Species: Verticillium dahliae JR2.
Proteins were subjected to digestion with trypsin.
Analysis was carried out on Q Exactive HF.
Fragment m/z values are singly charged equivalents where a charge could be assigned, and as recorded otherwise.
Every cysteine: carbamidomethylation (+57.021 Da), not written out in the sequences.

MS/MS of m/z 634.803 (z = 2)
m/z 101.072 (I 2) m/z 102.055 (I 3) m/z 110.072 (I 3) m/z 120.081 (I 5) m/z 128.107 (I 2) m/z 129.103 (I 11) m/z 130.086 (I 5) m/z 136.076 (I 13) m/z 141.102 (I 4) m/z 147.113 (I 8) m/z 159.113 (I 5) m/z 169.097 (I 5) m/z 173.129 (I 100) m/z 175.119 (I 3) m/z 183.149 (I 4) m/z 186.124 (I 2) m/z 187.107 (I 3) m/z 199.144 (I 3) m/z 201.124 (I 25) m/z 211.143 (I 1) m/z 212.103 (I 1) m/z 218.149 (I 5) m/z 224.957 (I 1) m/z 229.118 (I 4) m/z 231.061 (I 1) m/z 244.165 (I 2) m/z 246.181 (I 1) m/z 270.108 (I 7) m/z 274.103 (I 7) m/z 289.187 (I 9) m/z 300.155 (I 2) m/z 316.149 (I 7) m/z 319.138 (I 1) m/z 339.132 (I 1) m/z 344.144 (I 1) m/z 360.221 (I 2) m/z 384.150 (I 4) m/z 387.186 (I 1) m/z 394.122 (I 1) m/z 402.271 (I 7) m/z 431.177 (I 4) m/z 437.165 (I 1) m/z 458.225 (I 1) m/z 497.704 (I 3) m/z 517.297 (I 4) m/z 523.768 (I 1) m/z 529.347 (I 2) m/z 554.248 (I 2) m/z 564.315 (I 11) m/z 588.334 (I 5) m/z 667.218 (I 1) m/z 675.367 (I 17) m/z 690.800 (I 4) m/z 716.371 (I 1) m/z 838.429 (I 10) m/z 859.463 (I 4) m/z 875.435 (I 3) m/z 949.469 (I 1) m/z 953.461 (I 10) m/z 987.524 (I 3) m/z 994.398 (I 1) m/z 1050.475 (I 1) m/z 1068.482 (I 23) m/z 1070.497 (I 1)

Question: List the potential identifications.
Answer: SLN[Deamidated]DYSADLAAK [confident, 99%]

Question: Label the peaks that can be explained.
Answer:
* 147.113 = y_1
* 218.149 = y_2
* 289.187 = y_3
* 402.271 = y_4
* 517.297 = y_5
* 588.334 = y_6
* 675.367 = y_7
* 838.429 = y_8
* 953.461 = y_9
* 1068.482 = y_10
* 201.124 = b_2
* 316.149 = b_3
* 431.177 = b_4
* 129.103 = y_1-H2O
* 130.086 = y_1-NH3
* 1050.475 = y_10-H2O
* 173.129 = a_2
* 229.118 = int. LN[Deamidated]
* 231.061 = int. N[Deamidated]D
* 274.103 = int. SAD
* 300.155 = int. ADL
* 344.144 = int. LN[Deamidated]D
* 387.186 = int. SADL
* 394.122 = int. N[Deamidated]DY
* 437.165 = int. DYSA
* 136.076 = immonium Y

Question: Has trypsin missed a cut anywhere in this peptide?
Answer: None.

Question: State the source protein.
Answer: NADP-dependent oxidoreductase domain-containing protein (BJF96_g9469, A0A2J8DSQ4), residues 280 to 291.

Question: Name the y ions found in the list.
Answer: y1, y2, y3, y4, y5, y6, y7, y8, y9 and y10.